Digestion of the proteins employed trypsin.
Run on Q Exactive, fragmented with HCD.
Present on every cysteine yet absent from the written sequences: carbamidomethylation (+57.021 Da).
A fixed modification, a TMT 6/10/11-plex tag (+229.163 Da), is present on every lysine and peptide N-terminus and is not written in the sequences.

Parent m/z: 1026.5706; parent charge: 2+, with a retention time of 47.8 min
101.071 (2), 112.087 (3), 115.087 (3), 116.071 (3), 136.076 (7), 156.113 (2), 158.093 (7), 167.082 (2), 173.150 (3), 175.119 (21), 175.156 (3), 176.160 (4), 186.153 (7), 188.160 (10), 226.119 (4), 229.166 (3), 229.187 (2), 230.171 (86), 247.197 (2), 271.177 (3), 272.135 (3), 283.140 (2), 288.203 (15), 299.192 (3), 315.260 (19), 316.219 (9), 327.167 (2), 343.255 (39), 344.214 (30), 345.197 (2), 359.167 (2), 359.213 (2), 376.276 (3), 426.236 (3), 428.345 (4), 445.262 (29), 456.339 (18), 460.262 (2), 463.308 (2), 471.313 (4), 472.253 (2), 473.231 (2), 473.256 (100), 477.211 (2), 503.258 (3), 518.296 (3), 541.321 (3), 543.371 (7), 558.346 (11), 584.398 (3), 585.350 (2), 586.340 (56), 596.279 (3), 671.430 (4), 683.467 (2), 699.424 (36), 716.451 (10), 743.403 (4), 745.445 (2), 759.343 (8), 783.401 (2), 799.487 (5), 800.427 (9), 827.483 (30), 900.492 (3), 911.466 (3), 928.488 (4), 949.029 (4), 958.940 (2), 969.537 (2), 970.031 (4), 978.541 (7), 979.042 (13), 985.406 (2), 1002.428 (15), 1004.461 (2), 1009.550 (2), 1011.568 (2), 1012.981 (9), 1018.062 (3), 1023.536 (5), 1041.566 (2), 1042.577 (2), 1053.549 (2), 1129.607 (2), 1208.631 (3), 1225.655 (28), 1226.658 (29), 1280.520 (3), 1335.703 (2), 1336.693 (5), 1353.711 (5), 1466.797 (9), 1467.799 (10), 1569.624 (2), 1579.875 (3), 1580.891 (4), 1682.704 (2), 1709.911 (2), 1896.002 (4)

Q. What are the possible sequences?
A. NEILQPSLQGPQTELR
Match confidence: 99%

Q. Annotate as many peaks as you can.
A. 175.119 y1 | 288.203 y2 | 518.296 y4 | 743.403 y6 | 800.427 y7 | 928.488 y8 | 1041.566 y9 | 1225.655 y11 | 1353.711 y12 | 1466.797 y13 | 1579.875 y14 | 344.214 b1 | 473.256 b2 | 586.340 b3 | 699.424 b4 | 827.483 b5 | 1011.568 b7 | 158.093 y1-NH3 | 271.177 y2-NH3 | 783.401 y7-NH3 | 911.466 y8-NH3 | 1208.631 y11-NH3 | 1335.703 y12-H2O | 1336.693 y12-NH3 | 316.219 a1 | 445.262 a2 | 558.346 a3 | 671.430 a4 | 799.487 a5 | 1018.062 parent-NH3^2 | 226.119 internal-QP | 283.140 internal-QGP | 327.167 internal-PQT | 426.236 internal-LQPS | 101.071 imm Q | 112.087 imm R-NH3 | 230.171 cleaved tag | 1042.577 y9+i | 1226.658 y11+i | 1467.799 y13+i | 1580.891 y14+i

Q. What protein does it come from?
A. Kelch-like protein 22 (Klhl22, Q99JN2), residues 279 to 294.

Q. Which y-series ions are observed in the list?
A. y1, y2, y4, y6, y7, y8, y9, y11, y12, y13 and y14.

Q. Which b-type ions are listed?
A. b1, b2, b3, b4, b5 and b7.

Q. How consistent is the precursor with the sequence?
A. Compared with the calculated m/z (1026.5680), the error amounts to +2.6 ppm.